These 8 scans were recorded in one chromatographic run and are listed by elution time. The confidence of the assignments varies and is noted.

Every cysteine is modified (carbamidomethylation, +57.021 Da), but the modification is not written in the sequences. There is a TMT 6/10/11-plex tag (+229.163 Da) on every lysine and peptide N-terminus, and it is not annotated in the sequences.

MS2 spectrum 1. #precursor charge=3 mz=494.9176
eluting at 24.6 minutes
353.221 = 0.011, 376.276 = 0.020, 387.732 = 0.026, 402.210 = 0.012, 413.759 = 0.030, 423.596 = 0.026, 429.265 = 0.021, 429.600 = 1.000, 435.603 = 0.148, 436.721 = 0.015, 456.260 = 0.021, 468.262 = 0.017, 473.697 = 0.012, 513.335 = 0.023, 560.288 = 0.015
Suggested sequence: HS[Phospho]RIS[Phospho]HK
Certainty: 90%
Peak annotations: 353.22 is b(4)-H3PO4++; 376.28 is y(1); 402.21 is b(4)++; 436.72 is b(5)-H3PO4++; 513.34 is y(2)

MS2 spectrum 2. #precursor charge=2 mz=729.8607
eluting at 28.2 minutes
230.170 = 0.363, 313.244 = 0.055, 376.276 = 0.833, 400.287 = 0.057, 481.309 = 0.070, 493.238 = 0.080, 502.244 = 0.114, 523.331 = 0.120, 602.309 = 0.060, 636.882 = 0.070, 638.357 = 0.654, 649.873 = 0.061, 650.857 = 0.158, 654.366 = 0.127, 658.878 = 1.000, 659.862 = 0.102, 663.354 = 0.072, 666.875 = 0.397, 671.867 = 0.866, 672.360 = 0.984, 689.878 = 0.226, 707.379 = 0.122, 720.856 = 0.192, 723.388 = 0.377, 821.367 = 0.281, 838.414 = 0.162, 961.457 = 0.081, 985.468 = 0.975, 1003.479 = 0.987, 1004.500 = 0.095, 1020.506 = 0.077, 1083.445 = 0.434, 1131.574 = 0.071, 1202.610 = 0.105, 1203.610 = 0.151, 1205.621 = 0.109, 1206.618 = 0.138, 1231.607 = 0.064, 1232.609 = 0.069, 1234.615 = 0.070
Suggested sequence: HRDS[Phospho]YDK
Certainty: 99%
Peak annotations: 230.17 is whole tag; 376.28 is y(1); 493.24 is b(6)-H3PO4++; 523.33 is b(2); 638.36 is b(3); 654.37 is y(3); 707.38 is b(4)-H3PO4; 720.86 is parent-H2O++; 723.39 is y(4)-H3PO4; 821.37 is y(4); 838.41 is y(5)-H3PO4; 985.47 is b(6)-H3PO4; 1083.45 is b(6)

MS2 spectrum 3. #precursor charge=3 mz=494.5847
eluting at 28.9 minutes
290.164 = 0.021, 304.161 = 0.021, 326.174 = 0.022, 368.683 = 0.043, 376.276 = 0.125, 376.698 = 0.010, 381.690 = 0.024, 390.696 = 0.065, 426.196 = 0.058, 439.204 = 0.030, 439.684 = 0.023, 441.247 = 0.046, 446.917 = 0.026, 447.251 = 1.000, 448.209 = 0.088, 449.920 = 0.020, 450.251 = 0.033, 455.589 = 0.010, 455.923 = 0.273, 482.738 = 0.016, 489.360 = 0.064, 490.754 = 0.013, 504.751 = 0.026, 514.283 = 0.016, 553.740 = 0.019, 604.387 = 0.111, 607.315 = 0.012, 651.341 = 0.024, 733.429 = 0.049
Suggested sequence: NTS[Phospho]HEDIK
Certainty: 60%
Runners-up: NT[Phospho]SHEDIK 40%
The site of the modification is ambiguous.
Peak annotations (top candidate): 326.17 is b(4)-H3PO4++; 376.28 is y(1); 390.70 is b(5)-H3PO4++; 439.68 is b(5)++; 448.21 is b(6)-H3PO4++; 489.36 is y(2); 504.75 is b(7)-H3PO4++; 514.28 is b(3)-H3PO4; 553.74 is b(7)++; 604.39 is y(3); 651.34 is b(4)-H3PO4; 733.43 is y(4)

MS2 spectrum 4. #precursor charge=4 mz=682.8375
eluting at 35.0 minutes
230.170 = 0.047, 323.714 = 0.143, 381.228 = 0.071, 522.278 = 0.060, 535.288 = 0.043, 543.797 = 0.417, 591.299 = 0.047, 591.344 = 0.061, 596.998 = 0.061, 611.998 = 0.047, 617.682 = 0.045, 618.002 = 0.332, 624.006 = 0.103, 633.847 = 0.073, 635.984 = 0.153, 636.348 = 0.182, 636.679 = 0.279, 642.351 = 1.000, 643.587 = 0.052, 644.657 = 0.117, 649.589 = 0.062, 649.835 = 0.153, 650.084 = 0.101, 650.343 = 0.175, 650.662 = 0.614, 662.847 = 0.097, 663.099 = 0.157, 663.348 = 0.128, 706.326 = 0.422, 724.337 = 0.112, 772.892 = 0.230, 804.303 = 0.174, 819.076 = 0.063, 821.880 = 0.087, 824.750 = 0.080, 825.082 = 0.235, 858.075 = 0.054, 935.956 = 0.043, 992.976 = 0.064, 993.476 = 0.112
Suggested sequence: YES[Phospho]DHNTKEPNNDRNK
Certainty: 80%
Runners-up: YESDHNT[Phospho]KEPNNDRNK 5%
The site of the modification is ambiguous.
Peak annotations (top candidate): 230.17 is whole tag; 323.71 is y(3)++; 381.23 is y(4)++; 522.28 is b(2); 535.29 is y(7)-NH3++; 543.80 is y(7)++; 591.30 is b(3)-H3PO4; 642.35 is y(12)+++; 706.33 is b(4)-H3PO4; 772.89 is b(9)-H3PO4++; 804.30 is b(4); 821.88 is b(9)++; 992.98 is b(13)-H3PO4++; 993.48 is b(13)-H3PO4++ 13C

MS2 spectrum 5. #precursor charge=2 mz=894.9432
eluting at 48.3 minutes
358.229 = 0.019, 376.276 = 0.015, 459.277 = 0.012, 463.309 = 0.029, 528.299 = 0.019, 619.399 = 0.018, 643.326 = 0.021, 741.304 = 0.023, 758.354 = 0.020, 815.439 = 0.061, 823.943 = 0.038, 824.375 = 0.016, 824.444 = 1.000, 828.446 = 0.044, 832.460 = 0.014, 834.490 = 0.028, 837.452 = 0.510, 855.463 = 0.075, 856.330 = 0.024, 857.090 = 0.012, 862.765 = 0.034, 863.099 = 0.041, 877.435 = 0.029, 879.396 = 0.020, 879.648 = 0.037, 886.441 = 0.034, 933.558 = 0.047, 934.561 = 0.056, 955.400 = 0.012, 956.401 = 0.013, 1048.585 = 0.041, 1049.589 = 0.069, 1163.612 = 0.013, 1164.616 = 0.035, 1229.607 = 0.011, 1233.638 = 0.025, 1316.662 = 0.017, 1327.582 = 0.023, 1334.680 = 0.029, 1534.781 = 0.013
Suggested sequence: QTS[Phospho]DDVTNGVSK
Certainty: 90%
Peak annotations: 358.23 is b(1); 376.28 is y(1); 459.28 is b(2); 463.31 is y(2); 528.30 is b(3)-H3PO4; 619.40 is y(4); 643.33 is b(4)-H3PO4; 741.30 is b(4); 758.35 is b(5)-H3PO4; 834.49 is y(6); 856.33 is b(5); 933.56 is y(7); 955.40 is b(6); 956.40 is b(6) 13C; 1048.59 is y(8); 1163.61 is y(9)

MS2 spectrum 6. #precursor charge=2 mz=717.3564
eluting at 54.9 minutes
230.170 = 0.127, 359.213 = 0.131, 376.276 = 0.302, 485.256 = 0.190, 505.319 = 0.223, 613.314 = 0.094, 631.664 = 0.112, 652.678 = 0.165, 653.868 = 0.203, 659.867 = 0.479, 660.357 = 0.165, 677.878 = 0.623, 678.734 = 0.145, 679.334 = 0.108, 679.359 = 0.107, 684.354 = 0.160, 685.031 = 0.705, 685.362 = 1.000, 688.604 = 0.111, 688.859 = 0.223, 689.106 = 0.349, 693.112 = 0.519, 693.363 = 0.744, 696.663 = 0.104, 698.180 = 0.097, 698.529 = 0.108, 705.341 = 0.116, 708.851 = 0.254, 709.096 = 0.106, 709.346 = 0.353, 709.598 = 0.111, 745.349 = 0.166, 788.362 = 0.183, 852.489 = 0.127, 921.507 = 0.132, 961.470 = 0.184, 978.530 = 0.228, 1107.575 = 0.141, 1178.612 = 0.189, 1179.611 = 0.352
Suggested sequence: EGS[Phospho]QAFEK
Certainty: 90%
Peak annotations: 230.17 is whole tag; 359.21 is b(1); 376.28 is y(1); 485.26 is b(3)-H3PO4; 505.32 is y(2); 613.31 is b(4)-H3PO4; 684.35 is b(5)-H3PO4; 708.85 is parent-NH3++; 709.35 is parent-NH3++ 13C

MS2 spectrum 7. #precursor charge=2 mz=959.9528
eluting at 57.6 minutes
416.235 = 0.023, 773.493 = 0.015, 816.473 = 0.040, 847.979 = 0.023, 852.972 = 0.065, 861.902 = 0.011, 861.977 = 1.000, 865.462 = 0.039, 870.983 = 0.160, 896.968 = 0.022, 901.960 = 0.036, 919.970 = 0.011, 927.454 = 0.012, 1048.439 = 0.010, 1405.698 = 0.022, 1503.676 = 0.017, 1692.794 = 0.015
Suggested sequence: ADKS[Phospho]FCS[Phospho]EK
Certainty: 90%
Peak annotations: 416.24 is b(2); 773.49 is b(3); 1048.44 is y(6)-H3PO4; 1405.70 is y(7)-H3PO4; 1503.68 is y(7)

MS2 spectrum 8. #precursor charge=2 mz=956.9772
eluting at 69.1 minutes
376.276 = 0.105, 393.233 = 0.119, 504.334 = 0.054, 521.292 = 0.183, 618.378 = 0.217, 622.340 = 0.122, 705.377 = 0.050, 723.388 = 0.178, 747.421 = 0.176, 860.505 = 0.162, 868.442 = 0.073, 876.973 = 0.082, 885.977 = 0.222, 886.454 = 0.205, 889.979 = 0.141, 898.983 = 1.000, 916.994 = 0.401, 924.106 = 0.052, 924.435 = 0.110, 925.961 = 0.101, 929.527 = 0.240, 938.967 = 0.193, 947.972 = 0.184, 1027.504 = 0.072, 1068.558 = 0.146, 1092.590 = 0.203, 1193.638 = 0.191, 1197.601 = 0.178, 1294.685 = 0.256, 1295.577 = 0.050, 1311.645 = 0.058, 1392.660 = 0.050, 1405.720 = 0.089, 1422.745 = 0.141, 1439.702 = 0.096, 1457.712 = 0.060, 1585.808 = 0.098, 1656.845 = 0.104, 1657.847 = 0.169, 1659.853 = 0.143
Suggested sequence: YQTTYS[Phospho]IENQK
Certainty: 99%
Peak annotations: 376.28 is y(1); 393.23 is b(1); 504.33 is y(2); 521.29 is b(2); 618.38 is y(3); 622.34 is b(3); 705.38 is b(4)-H2O; 723.39 is b(4); 747.42 is y(4); 860.51 is y(5); 868.44 is b(5)-H2O; 886.45 is b(5); 929.53 is y(6)-H3PO4; 947.97 is parent-H2O++; 1027.50 is y(6); 1068.56 is b(7)-H3PO4; 1092.59 is y(7)-H3PO4; 1193.64 is y(8)-H3PO4; 1197.60 is b(8)-H3PO4; 1294.69 is y(9)-H3PO4; 1295.58 is b(8); 1311.65 is b(9)-H3PO4; 1392.66 is y(9); 1422.75 is y(10)-H3PO4; 1439.70 is b(10)-H3PO4

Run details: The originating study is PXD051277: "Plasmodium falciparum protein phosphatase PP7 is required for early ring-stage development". Sample organism: Plasmodium falciparum 3D7. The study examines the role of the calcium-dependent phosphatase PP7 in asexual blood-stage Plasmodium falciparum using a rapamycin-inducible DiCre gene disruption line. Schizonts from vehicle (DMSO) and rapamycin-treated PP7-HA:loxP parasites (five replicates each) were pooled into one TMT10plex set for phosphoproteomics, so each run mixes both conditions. Conditions of this sample: strain: 3D7 DiCre PP7-HA:loxP; material: schizonts (saponin-lysed parasite pellet); medium: RPMI 1640 with Albumax II in human erythrocytes; extract: SMOAC phosphopeptide enrichment, basic reversed-phase fractionation; tmt channels: vehicle (DMSO) vs rapamycin-induced PP7 disruption, 5 each; fraction: fraction 4. Cleavage enzyme: trypsin. The peptide ions were fragmented by CID; the mass spectrometer was Orbitrap Eclipse.